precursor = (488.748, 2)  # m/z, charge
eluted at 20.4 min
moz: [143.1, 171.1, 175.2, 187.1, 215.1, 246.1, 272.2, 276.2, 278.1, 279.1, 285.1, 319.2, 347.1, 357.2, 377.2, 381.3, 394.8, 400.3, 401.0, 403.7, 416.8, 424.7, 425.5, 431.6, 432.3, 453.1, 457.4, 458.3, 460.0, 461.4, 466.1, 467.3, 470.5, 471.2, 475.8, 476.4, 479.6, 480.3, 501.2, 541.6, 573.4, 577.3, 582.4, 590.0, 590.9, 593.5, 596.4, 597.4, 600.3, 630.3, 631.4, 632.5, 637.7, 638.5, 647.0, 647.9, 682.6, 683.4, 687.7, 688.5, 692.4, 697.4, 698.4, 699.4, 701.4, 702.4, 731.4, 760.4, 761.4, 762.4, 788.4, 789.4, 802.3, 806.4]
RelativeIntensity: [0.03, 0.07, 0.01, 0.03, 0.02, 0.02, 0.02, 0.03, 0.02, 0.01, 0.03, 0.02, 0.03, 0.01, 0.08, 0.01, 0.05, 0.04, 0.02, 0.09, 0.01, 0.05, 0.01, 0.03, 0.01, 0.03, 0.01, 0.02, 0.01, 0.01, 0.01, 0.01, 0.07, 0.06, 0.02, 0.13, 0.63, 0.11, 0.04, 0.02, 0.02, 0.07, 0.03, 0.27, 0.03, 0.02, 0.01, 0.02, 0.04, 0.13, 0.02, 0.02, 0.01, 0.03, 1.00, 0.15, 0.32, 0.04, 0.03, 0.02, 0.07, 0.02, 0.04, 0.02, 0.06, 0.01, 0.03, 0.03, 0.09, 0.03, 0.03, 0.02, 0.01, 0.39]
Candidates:
1. AVNDTVMAR (99%)
Chemical formula: C39H69N13O14S; Theoretical neutral mass: 975.4808 Da; Matched intensity: 36%; Backbone bonds with an ion: 6 of 8; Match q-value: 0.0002; Order taken from the database: A1-V2, A8-R9
Fragment assignments: a2 at 143.1, b2 at 171.1, y2 at 246.1, b3 at 285.1, y3 at 377.2, b4 at 400.3, y7^2 at 403.7, y4-H2O at 458.3, y4 at 476.4, precursor-H2O^2 at 479.6, b5 at 501.2, y5 at 577.3, b6-H2O at 582.4, b6 at 600.3, y6 at 692.4, b7 at 731.4, y7-H2O at 788.4, y7 at 806.4

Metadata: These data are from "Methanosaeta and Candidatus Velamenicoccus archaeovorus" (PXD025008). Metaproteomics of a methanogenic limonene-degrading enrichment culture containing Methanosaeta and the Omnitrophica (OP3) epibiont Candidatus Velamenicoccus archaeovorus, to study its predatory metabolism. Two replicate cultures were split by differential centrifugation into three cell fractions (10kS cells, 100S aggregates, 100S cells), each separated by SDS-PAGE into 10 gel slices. Peptides were generated by digestion with trypsin. How were the spectra acquired? On LTQ Orbitrap Velos, using CID. MS2 resolution: low (0.5 m/z tolerance).